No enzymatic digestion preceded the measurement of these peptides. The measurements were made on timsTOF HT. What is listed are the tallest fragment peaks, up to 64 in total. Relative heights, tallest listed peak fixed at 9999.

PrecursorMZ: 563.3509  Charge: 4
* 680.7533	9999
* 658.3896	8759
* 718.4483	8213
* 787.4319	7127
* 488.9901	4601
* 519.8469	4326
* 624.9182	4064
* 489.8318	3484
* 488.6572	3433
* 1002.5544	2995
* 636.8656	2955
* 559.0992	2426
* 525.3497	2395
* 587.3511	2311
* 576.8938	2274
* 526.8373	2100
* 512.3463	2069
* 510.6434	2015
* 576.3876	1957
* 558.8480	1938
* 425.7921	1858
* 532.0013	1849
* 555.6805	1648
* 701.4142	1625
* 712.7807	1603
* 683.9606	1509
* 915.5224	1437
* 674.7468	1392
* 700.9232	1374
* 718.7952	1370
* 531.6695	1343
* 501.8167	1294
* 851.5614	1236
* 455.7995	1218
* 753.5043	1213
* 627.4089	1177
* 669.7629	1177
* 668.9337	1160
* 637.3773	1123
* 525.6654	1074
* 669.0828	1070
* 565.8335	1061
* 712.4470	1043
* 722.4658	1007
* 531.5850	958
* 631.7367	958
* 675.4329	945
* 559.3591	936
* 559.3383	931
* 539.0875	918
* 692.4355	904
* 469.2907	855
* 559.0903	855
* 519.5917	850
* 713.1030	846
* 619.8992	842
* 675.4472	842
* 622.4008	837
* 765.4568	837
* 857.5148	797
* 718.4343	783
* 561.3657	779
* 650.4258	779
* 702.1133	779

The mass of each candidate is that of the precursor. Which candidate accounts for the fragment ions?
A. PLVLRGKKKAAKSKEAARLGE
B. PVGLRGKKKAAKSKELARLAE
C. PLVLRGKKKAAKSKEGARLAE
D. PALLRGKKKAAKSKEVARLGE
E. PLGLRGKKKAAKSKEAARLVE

Candidate E.

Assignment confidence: confident, 99%
Explained peaks: 587.3511 (y5), 658.3896 (y6), 787.4319 (y7), 915.5224 (y8), 1002.5544 (y9), 565.8335 (y10^2), 636.8656 (y12^2), 700.9232 (y13^2), 857.5148 (y16^2), 680.7533 (y19^3), 718.4483 (y20^3), 539.0875 (y20^4), 722.4658 (b7), 425.7921 (b8^2), 489.8318 (b9^2), 525.3497 (b10^2), 624.9182 (b12^2), 488.6572 (b14^3), 531.6695 (b15^3), 558.8480 (precursor-H2O^4), 559.0903 (precursor-NH3^4), 488.9901 (b14^3 M+1), 532.0013 (b15^3 M+1), 559.0992 (precursor-H2O^4 M+1), 559.3383 (precursor-NH3^4 M+1)